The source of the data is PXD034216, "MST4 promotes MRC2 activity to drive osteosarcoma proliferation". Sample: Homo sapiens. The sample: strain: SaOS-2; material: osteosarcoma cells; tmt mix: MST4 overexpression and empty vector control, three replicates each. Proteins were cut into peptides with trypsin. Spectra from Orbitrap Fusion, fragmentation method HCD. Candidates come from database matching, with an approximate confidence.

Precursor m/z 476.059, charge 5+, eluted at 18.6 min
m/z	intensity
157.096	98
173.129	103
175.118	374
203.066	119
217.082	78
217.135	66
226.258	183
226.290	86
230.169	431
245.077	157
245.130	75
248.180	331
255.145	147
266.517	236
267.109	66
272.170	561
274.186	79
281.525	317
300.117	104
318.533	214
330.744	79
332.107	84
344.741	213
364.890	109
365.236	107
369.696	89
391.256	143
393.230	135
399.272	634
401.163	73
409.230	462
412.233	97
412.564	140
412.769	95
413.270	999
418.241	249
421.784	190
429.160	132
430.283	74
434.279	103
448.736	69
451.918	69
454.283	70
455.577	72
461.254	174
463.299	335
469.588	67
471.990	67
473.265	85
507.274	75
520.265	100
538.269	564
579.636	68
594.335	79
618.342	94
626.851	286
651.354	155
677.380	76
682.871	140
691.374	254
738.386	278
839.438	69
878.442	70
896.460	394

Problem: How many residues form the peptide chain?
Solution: The peptide is 17 residues long.

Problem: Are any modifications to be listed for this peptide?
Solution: Modified: yes (a TMT 6/10/11-plex tag on the N-terminus and a TMT 6/10/11-plex tag on K1).

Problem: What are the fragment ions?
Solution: {"175.118": "y1+ +R", "272.170": "y2+ +P", "409.230": "y3+ +H", "538.269": "y4+ +E", "651.354": "y5+ +I", "738.386": "y6+ +S", "369.696": "y6++", "839.438": "y7+ +T", "896.460": "y8+ +G", "448.736": "y8++", "344.741": "b2++ +[+229.1629]-K[+229.1629]T", "413.270": "b3++ +H", "318.533": "b4+++ +Q", "626.851": "b7++ +PSD", "418.241": "b7+++", "691.374": "b8++ +E", "461.254": "b8+++", "255.145": "y2-NH3+", "520.265": "y4-H2O+", "878.442": "y8-H2O+", "618.342": "b7-NH3++", "682.871": "b8-NH3++", "157.096": "int(VG)", "203.066": "int(SD)", "217.082": "int(DE-CO)", "245.077": "int(DE)", "267.109": "int(EH)", "300.117": "int(PSD)", "332.107": "int(SDE)", "401.163": "int(DEVG)", "429.160": "int(PSDE)", "230.169": "tag ion"}

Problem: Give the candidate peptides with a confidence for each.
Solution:
* [+229.1629]-K[+229.1629]THQPSDEVGTSIEHPR | 99%

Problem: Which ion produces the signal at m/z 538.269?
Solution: Identity of m/z 538.269: y4+ - the last 4 residues (EHPR), charge 1+.

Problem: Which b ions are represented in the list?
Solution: b2, b3, b4, b7 and b8.

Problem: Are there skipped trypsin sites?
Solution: 1, namely after K1.

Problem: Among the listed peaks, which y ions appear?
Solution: y1, y2, y3, y4, y5, y6, y7 and y8.